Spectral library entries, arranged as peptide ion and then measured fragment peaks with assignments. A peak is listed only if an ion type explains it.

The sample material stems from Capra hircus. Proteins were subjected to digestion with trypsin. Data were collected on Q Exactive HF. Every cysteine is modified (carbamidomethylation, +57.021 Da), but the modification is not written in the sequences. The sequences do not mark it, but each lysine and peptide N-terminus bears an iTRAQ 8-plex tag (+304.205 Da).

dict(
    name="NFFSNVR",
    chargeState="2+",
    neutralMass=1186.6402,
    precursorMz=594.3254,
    data={112.087: (254, "R-NH3 immonium"), 158.092: (352, "y_1-NH3"), 175.119: (1000, "y_1"), 257.162: (155, "y_2-NH3"), 371.206: (191, "y_3-NH3"), 419.249: (716, "b_1"), 475.263: (310, "y_4"), 538.328: (317, "a_2"), 566.325: (465, "b_2"), 622.334: (218, "y_5"), 769.403: (408, "y_6"), 800.430: (160, "b_4"), 914.465: (198, "b_5")}
)
Probability: 99%

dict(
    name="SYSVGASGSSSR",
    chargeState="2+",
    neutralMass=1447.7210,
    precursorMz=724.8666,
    data={158.093: (359, "y_1-NH3"), 175.120: (649, "y_1"), 349.187: (266, "y_3"), 392.244: (589, "b_1"), 537.293: (262, "b_2-H2O"), 563.240: (254, "y_6-NH3"), 624.319: (402, "b_3-H2O"), 642.331: (273, "b_3"), 708.332: (760, "y_8"), 715.866: (329, "p-H2O(2+)"), 807.396: (494, "y_9"), 894.434: (1000, "y_10"), 1057.491: (760, "y_11")}
)
Probability: 99%

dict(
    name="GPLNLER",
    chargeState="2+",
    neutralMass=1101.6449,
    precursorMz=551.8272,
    data={102.055: (268, "E immonium"), 175.119: (1000, "y_1"), 362.231: (580, "b_1"), 686.411: (295, "b_4"), 741.428: (292, "y_6")}
)
Probability: 85%

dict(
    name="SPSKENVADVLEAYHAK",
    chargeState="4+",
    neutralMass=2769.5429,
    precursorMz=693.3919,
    data={102.055: (144, "E immonium"), 110.071: (1000, "H immonium"), 136.076: (323, "Y immonium"), 305.208: (236, "intact tag"), 330.210: (212, "y_3(2+)"), 392.242: (291, "b_1"), 451.316: (548, "y_1"), 522.351: (399, "y_2"), 626.355: (94, "b_6(2+)"), 659.408: (124, "y_3"), 711.407: (81, "b_8(2+)"), 768.923: (596, "b_9(2+)"), 818.455: (206, "b_10(2+)"), 875.000: (89, "b_11(2+)"), 939.519: (93, "b_12(2+)")}
)
Probability: 99%

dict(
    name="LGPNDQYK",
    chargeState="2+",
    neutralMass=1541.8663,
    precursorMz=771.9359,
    data={136.076: (186, "Y immonium"), 305.209: (375, "intact tag"), 327.130: (131, "internal PND"), 384.151: (138, "internal GPND"), 390.298: (231, "a_1"), 418.293: (1000, "b_1"), 451.314: (456, "y_1"), 475.314: (411, "b_2"), 614.378: (223, "y_2"), 686.408: (76, "b_4"), 725.415: (119, "y_3-NH3"), 742.438: (142, "y_3"), 801.435: (302, "b_5"), 929.496: (172, "b_6"), 1068.560: (128, "y_6"), 1092.560: (86, "b_7"), 1125.582: (193, "y_7")}
)
Probability: 99%